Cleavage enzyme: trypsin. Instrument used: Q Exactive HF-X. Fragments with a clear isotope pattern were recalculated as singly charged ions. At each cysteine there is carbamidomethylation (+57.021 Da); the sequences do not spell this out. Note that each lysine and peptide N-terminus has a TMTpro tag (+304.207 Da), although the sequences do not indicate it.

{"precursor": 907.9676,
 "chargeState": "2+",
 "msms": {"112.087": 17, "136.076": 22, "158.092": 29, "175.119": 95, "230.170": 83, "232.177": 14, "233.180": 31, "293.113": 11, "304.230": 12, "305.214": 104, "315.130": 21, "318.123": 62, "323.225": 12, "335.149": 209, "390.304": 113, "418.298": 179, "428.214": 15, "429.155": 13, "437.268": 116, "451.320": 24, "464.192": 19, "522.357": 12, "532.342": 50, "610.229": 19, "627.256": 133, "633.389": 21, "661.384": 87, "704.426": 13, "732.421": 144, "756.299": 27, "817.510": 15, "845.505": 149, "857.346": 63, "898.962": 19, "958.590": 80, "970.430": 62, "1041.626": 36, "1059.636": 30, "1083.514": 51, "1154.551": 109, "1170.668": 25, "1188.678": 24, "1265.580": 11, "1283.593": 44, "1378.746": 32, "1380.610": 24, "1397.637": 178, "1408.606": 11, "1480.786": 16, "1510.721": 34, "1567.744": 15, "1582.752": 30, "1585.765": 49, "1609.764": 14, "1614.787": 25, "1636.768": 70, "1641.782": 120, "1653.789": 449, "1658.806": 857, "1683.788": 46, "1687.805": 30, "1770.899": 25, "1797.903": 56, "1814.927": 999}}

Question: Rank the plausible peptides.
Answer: INEALLTEYECR
Confidence: 0.99

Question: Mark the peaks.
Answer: [(175.119, "y1+"), (335.149, "y2+"), (464.192, "y3+"), (627.256, "y4+"), (756.299, "y5+"), (857.346, "y6+"), (970.430, "y7+"), (1083.514, "y8+"), (1154.551, "y9+"), (1283.593, "y10+"), (1397.637, "y11+"), (418.298, "b1+"), (532.342, "b2+"), (661.384, "b3+"), (732.421, "b4+"), (845.505, "b5+"), (958.590, "b6+"), (1059.636, "b7+"), (1188.678, "b8+"), (1480.786, "b10+"), (158.092, "y1-NH3+"), (318.123, "y2-NH3+"), (610.229, "y4-NH3+"), (1265.580, "y10-H2O+"), (1380.610, "y11-NH3+"), (1041.626, "b7-H2O+"), (1170.668, "b8-H2O+"), (390.304, "a1+"), (633.389, "a3+"), (704.426, "a4+"), (817.510, "a5+"), (898.962, "parent-H2O++"), (1814.927, "parent+"), (315.130, "NEA internal"), (428.214, "NEAL internal"), (112.087, "immonium R-NH3"), (136.076, "immonium Y"), (305.214, "intact tag")]

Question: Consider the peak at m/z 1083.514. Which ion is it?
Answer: At m/z 1083.514 the ion is y8+, which denotes the last 8 residues (LLTEYECR), charge 1+.

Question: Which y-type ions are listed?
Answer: y1, y2, y3, y4, y5, y6, y7, y8, y9, y10 and y11.

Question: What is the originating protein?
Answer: Protein FAM98B (FAM98B, A0A9F2QUQ6), residues 204 to 215.

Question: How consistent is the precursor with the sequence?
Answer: By calculation the m/z is 907.9675, which means an error of +0.1 ppm.